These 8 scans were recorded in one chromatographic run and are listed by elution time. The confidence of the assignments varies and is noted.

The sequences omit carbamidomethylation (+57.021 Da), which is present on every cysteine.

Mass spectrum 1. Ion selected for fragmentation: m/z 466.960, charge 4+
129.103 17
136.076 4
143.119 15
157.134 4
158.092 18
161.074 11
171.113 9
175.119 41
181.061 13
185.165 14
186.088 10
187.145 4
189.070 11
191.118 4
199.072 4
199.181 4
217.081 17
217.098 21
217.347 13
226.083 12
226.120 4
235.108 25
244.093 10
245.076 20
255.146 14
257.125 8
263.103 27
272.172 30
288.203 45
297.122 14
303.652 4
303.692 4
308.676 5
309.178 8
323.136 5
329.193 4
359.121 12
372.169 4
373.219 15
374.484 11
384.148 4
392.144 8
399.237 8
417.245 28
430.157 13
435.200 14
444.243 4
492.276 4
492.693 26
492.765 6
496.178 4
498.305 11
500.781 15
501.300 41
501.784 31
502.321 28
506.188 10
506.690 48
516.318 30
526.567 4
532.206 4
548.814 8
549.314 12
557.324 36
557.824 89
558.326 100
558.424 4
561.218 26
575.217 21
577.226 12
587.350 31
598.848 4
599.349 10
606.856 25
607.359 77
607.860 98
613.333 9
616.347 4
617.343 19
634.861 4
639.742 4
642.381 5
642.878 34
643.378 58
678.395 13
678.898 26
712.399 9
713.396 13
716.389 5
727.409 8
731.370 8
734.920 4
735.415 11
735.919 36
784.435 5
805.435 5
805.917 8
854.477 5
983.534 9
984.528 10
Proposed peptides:
- GMVPSGASTGEHEAVELR with a calcium ion in place of two protons (+37.947 Da) (unlocalised), probability 40%
- another sequence or form, probability 60%
Annotation:
m/z 158.09: y1-NH3
m/z 161.07: a2
m/z 175.12: y1
m/z 189.07: b2
m/z 288.20: y2
m/z 399.24: y3-H2O
m/z 417.25: y3
m/z 498.31: y4-H2O
m/z 516.32: y4
m/z 526.57: y15+++
m/z 575.22: b12++
m/z 587.35: y5
m/z 639.74: b13++
m/z 716.39: y6

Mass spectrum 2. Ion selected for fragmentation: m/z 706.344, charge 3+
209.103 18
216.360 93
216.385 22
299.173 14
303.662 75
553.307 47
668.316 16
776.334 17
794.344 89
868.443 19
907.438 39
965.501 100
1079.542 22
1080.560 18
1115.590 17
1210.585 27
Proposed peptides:
- HAYSYTAIMNPTVN[Deamidated]SYKR, probability 90%
Mods: deamidation on N14 | Calculated mass: 2116.0048 Da | Organism: Streptococcus mutans | Order not fixed by the main ion series: H1-A2, Y3-A7, T12-N14, S15-R18
Annotation:
m/z 209.10: b2
m/z 553.31: y4
m/z 776.33: b7-H2O
m/z 794.34: b7
m/z 868.44: y7
m/z 907.44: b8
m/z 965.50: y8
m/z 1079.54: y9
m/z 1210.59: y10

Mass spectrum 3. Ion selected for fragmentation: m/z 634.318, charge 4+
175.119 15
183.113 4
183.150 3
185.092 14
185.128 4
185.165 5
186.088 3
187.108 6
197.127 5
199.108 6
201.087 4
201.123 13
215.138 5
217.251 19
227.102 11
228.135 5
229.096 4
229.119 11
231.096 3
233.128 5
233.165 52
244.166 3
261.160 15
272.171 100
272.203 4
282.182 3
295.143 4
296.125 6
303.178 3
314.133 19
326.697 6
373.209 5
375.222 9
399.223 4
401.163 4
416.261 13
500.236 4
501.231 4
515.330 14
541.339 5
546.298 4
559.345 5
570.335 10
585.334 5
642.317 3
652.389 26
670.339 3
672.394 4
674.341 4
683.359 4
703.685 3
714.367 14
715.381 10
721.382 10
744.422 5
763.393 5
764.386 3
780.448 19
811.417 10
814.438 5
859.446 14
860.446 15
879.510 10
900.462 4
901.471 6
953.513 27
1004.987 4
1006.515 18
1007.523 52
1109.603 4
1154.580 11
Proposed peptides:
- SPEIVGQEHYDVATEVQHVLQR, probability 99%
Mods: none | Calculated mass: 2533.2561 Da | Organism: Streptococcus mutans | Order not fixed by the main ion series: S1-P2, I4-V5, G6-A13, T14-E15
Annotation:
m/z 175.12: y1
m/z 185.09: b2
m/z 296.13: b3-H2O
m/z 303.18: y2
m/z 314.13: b3
m/z 326.70: y5++
m/z 399.22: internal EIVG
m/z 416.26: y3
m/z 515.33: y4
m/z 546.30: y9-H2O++
m/z 652.39: y5
m/z 670.34: y17+++
m/z 780.45: y6
m/z 879.51: y7
m/z 1004.99: y17++
m/z 1109.60: y9

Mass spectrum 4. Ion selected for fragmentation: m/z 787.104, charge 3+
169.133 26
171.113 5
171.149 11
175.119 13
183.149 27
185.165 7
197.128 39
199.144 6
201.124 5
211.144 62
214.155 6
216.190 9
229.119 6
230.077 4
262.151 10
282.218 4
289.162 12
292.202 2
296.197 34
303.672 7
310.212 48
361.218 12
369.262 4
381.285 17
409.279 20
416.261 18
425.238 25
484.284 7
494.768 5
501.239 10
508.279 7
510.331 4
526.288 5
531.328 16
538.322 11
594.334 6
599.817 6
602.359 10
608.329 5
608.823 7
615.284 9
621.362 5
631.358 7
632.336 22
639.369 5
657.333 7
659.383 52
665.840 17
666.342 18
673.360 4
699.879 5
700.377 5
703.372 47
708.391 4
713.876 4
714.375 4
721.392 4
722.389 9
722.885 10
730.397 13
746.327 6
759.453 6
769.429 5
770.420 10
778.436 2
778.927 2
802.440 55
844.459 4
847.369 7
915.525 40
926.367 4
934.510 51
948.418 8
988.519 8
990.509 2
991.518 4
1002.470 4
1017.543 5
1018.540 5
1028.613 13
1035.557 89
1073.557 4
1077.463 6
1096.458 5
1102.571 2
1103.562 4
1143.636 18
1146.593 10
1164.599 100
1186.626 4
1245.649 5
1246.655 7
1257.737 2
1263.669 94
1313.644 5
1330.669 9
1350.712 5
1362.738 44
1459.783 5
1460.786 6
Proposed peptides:
- VLRDFKNDNLDILVATDVAAR selected as M+1, probability 99%
Mods: none | Calculated mass: 2357.2703 Da | Organism: Streptococcus mutans | Order not fixed by the main ion series: V1-L2, N7-D8, T16-D17, V18-A20
Annotation:
m/z 175.12: y1
m/z 185.17: a2
m/z 369.26: b3
m/z 416.26: y4
m/z 484.28: b4
m/z 494.77: b8++
m/z 599.82: b10-NH3++
m/z 608.33: b10++
m/z 631.36: b5
m/z 632.34: y6
m/z 657.33: b11-NH3++
m/z 665.84: b11++
m/z 666.34: b11++ iso1
m/z 703.37: y7
m/z 713.88: b12-NH3++
m/z 714.38: b12-NH3++ iso1
m/z 722.39: b12++
m/z 722.89: b12++ iso1
m/z 759.45: b6
m/z 770.42: b13-NH3++
m/z 778.93: b13++
m/z 802.44: y8
m/z 915.53: y9
m/z 988.52: b8
m/z 1028.61: y10
m/z 1073.56: y19++
m/z 1102.57: b9
m/z 1143.64: y11
m/z 1313.64: b11-NH3
m/z 1330.67: b11

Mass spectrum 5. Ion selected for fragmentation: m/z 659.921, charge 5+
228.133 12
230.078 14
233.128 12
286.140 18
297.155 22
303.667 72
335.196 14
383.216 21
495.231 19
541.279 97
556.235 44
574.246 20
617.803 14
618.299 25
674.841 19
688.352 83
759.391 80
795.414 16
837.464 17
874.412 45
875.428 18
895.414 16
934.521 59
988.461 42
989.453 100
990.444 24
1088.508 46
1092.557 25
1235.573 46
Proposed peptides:
- ESKNDPELGKYWASLGDGIFVN[Deamidated]DAFGTAHR, probability 85%
- another sequence or form, probability 15%
Mods: deamidation on N22 | Calculated mass: 3294.5582 Da | Organism: Streptococcus mutans | Order not fixed by the main ion series: E1-D5, P6-G18, G26-T27, A28-R30
Annotation:
m/z 230.08: internal ND
m/z 286.14: internal LGD
m/z 383.22: y3
m/z 495.23: y9++
m/z 541.28: y5
m/z 556.24: b5-H2O
m/z 574.25: b5
m/z 618.30: y11++
m/z 674.84: y12++
m/z 688.35: y6
m/z 759.39: y7
m/z 874.41: y8
m/z 895.41: b8-H2O
m/z 989.45: y9
m/z 1088.51: y10
m/z 1235.57: y11

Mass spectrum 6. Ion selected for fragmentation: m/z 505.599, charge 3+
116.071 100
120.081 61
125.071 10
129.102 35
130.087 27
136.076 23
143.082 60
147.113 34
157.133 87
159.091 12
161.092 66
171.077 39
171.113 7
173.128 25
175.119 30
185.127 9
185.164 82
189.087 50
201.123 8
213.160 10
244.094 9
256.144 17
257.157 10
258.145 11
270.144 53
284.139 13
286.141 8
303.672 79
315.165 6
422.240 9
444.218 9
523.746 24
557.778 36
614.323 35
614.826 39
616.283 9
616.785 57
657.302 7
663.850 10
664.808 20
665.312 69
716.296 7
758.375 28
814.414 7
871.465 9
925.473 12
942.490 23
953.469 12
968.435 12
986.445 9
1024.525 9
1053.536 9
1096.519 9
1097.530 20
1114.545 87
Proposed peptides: unknown

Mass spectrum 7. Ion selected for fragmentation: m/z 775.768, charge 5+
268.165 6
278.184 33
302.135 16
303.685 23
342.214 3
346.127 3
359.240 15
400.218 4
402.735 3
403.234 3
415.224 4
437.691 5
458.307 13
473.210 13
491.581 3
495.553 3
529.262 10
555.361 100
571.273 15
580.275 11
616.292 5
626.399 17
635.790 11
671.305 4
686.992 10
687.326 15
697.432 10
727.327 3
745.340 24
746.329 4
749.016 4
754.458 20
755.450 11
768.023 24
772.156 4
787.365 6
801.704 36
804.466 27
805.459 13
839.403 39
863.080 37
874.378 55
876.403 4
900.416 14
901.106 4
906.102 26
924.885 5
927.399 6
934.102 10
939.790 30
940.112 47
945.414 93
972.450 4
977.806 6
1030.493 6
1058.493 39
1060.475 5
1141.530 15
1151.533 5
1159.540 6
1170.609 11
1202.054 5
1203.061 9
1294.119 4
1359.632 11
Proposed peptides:
- KAAEESEEALTEALTGADMVFITAGMGGGSGTGAAPVIAR with a calcium ion in place of two protons (+37.947 Da) (unlocalised), probability 40%
- another sequence or form, probability 60%
Annotation:
m/z 268.17: internal APV
m/z 278.18: y5++
m/z 302.14: internal TEA
m/z 342.21: y3-NH3
m/z 346.13: internal EES
m/z 359.24: y3
m/z 400.22: b4
m/z 437.69: b8++
m/z 458.31: y4
m/z 473.21: b9++
m/z 529.26: b5
m/z 555.36: y5
m/z 571.27: b11-H2O++
m/z 580.28: b11++
m/z 616.29: b6
m/z 626.40: y6
m/z 635.79: b12-H2O++
m/z 671.31: b13-H2O++
m/z 697.43: y7
m/z 727.33: b7-H2O
m/z 745.34: b7
m/z 754.46: y8
m/z 772.16: precursor-H2O^5
m/z 874.38: b8
m/z 927.40: b9-H2O
m/z 945.41: b9
m/z 1058.49: b10
m/z 1141.53: b11-H2O
m/z 1151.53: y25++
m/z 1159.54: b11
m/z 1170.61: y14
m/z 1202.05: y26++
m/z 1294.12: y28++
m/z 1359.63: b13

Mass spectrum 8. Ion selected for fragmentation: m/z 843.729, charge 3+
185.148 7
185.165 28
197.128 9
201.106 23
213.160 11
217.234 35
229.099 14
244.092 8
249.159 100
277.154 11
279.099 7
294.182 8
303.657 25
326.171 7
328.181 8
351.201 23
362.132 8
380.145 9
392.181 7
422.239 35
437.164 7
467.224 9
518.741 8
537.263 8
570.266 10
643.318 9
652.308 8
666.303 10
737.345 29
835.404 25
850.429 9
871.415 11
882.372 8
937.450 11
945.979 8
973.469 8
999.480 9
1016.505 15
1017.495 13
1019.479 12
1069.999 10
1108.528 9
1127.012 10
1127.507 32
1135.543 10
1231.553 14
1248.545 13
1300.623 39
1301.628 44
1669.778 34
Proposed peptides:
- LYDTYGFPVELTEELAEDAGFK with a sodium ion in place of a proton (+21.982 Da); the site is not settled, probability 90%
Organism: Streptococcus mutans
Annotation:
m/z 197.13: internal PV
m/z 244.09: internal DAG
m/z 249.16: a2
m/z 277.15: b2
m/z 279.10: internal YD
m/z 294.18: y2
m/z 326.17: internal PVE
m/z 351.20: y3
m/z 362.13: internal YDT-H2O
m/z 380.15: internal YDT
m/z 392.18: b3
m/z 422.24: y4
m/z 437.16: internal DTYG
m/z 537.26: y5
m/z 666.30: y6
m/z 737.35: y7
m/z 835.40: y15++
m/z 850.43: y8
m/z 937.45: y17++
m/z 1127.01: y20++
m/z 1231.55: y11
m/z 1669.78: y15

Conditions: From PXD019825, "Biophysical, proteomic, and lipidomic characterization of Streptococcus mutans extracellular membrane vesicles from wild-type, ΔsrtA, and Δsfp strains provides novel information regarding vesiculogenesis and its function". The origin of the sample is Streptococcus mutans serotype C. Sample details: material: cytoplasmic membrane; medium: Terleckyj defined medium; genotype: wild type. Enzyme: trypsin. Instrument | Q Exactive HF.